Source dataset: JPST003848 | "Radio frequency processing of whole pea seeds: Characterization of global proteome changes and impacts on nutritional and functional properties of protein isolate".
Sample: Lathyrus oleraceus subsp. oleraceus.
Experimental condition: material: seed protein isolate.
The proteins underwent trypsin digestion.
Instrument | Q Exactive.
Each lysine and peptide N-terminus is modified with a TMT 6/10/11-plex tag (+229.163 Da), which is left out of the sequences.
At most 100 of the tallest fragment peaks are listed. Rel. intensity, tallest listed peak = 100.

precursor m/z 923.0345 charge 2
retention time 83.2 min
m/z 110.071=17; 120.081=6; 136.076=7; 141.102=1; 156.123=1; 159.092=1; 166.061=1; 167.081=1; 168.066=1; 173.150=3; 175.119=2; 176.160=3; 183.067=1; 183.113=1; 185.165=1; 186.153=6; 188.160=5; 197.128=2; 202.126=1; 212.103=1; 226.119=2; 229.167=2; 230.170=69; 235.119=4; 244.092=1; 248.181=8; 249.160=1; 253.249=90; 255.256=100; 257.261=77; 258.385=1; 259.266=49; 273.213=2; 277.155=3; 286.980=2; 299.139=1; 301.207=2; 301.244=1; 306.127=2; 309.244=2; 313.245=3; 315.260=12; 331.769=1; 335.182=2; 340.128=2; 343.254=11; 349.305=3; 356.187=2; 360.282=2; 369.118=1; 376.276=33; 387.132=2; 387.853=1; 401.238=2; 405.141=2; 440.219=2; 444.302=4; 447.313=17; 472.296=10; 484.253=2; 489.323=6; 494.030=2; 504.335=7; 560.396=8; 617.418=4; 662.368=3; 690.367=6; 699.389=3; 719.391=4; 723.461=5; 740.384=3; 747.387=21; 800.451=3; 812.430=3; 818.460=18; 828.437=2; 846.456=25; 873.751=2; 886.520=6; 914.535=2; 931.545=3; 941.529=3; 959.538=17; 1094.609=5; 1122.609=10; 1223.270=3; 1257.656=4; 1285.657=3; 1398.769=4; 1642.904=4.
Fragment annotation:
376.276	y1+
447.313	y2+
560.396	y3+
723.461	y4+
886.520	y5+
343.254	b1+
472.296	b2+
690.367	b3+
747.387	b4+
846.456	b5+
959.538	b6+
1122.609	b7+
1285.657	b8+
941.529	b6-H2O+
315.260	a1+
444.302	a2+
662.368	a3+
719.391	a4+
818.460	a5+
931.545	a6+
1094.609	a7+
387.132	internal EW(diox)G-H2O
405.141	internal EW(diox)G
440.219	internal LYY
136.076	imm(Y)
159.092	imm(W)
230.170	cleaved tag
Best candidate: LEW(diox)GVLYYIAK [90%]
Mods: dioxidation on W3
Elemental formula: C84[13C]8H139N15[15N]2O22
Calculated mass: 1844.0490 Da
Error: +3.0 ppm
From protein: Peroxygenase (KIW84_063752, A0A9D4W9R0)
Measured neutral mass: 1844.054 Da